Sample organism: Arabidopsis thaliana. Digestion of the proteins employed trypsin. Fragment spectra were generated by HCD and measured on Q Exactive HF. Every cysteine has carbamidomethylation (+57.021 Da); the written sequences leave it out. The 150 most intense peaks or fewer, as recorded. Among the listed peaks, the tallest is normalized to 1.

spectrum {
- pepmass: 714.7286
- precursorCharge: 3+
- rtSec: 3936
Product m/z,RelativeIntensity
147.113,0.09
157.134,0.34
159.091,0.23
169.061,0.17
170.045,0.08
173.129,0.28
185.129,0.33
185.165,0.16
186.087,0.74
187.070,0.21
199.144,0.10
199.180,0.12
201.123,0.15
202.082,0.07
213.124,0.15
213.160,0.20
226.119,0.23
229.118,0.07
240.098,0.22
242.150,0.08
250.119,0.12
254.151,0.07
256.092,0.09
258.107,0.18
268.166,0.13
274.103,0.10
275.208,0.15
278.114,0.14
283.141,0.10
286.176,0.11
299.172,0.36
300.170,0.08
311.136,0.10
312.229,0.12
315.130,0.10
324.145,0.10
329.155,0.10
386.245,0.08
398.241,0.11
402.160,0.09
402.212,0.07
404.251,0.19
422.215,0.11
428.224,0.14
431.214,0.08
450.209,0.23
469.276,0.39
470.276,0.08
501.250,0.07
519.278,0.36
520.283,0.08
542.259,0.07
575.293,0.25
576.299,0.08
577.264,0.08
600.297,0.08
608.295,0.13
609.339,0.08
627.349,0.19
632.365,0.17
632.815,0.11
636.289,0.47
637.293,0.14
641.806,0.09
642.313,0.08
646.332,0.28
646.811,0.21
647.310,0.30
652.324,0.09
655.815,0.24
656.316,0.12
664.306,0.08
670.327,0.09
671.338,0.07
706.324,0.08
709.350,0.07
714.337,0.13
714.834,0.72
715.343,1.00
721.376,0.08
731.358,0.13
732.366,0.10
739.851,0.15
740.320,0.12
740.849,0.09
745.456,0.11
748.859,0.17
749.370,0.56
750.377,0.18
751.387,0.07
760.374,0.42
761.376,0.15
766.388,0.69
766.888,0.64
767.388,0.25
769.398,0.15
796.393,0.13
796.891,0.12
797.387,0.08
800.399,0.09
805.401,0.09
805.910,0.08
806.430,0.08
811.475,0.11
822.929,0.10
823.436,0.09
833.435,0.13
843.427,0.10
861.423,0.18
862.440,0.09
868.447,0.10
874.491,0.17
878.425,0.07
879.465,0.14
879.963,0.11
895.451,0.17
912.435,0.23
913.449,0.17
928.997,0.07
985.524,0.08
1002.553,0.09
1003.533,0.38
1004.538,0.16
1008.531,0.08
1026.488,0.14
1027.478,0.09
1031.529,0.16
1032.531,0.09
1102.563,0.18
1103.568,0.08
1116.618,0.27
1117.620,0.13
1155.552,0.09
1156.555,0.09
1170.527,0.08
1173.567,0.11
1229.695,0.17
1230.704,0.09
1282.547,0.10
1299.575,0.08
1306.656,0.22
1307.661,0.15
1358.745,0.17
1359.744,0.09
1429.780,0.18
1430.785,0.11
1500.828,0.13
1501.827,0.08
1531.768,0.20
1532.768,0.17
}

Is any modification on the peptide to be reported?
Yes, the peptide has deamidation on N16.

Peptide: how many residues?
19 amino acid residues.

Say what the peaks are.
1003.533: y8 | 519.278: y4 | 157.134: a2 | 185.129: b2 | 1116.618: y9 | 404.251: y3 | 1429.780: y12 | 874.491: y7 | 1229.695: y10 | 1358.745: y11 | 632.365: y5 | 895.451: b9-H2O | 1004.538: y8 iso1 | 275.208: y2 | 879.465: y15(2+) | 1500.828: y13 | 268.166: b3-H2O | 1117.620: y9 iso1 | 1430.785: y12 iso1 | 286.176: b3 | 879.963: y15(2+) iso1 | 147.113: y1 | 1230.704: y10 iso1 | 1359.744: y11 iso1 | 1501.827: y13 iso1 | 985.524: y8-H2O | 806.430: y14-NH3(2+) | 1008.531: b10-H2O | 520.283: y4 iso1 | 928.997: y16(2+)

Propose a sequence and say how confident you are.
IATVEQAAELIEELIN[Deamidated]EKK (0.99)

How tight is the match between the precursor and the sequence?
The deviation from the calculated m/z of 714.7229 is +8.0 ppm.

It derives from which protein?
Acyl carrier protein 1, chloroplastic (ACP1, P11829), residues 119 to 137.

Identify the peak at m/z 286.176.
Assignment for m/z 286.176: b3, i.e. the first 3 residues (IAT), charge 1+.